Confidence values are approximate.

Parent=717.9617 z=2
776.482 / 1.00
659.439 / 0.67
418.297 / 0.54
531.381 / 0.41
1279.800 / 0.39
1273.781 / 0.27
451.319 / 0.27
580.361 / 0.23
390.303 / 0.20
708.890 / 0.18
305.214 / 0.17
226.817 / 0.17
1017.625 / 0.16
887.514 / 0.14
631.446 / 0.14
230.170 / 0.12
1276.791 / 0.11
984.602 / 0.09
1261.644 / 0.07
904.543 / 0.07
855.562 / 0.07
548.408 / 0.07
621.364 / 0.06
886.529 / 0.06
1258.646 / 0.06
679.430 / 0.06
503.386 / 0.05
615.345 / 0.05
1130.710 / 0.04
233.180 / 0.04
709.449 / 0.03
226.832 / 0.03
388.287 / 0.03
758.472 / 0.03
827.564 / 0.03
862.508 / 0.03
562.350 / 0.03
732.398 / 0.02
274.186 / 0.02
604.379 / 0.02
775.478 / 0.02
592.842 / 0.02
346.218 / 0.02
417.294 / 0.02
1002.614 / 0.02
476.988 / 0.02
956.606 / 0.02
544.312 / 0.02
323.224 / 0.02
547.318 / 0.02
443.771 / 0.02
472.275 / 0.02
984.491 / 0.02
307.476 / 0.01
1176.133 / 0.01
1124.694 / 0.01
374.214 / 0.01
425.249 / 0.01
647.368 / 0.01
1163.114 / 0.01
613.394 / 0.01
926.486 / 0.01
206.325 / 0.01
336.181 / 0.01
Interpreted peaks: y1 451.319 | y2 580.361 | y3 679.430 | y4 776.482 | y5 904.543 | y6 1017.625 | b1 418.297 | b2 531.381 | b3 659.439 | b5 855.562 | b6 984.602 | y2-H2O 562.350 | y4-H2O 758.472 | y5-H2O 886.529 | y5-NH3 887.514 | y5-H2O++ 443.771 | a1 390.303 | a2 503.386 | a3 631.446 | a5 827.564 | a6 956.606 | p-NH3++ 709.449 | intact tag 305.214
Ranked matches: {"(+304.21)-LLQPVEK(+304.21)": "99%"}
PTMs: a TMTpro tag on the N-terminus and a TMTpro tag on K7; Molecular formula: C54[13C]14H117N11[15N]4O17; Theoretical neutral mass: 1433.9103 Da; Precursor error: -1.0 ppm; Cleavages seen: 6 of 6; Stretches of unproven order: none

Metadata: Sample species: Bdellovibrio bacteriovorus HD100. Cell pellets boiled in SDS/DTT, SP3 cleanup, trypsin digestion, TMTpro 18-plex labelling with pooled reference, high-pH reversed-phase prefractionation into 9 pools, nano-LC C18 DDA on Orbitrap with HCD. Experimental condition: strain: HD100 and K-12 MG1655; material: cell pellet; genotype: wild type; medium: Ca/HEPES buffer. Proteins were cut into peptides with trypsin. Acquisition was done on Orbitrap Fusion Lumos.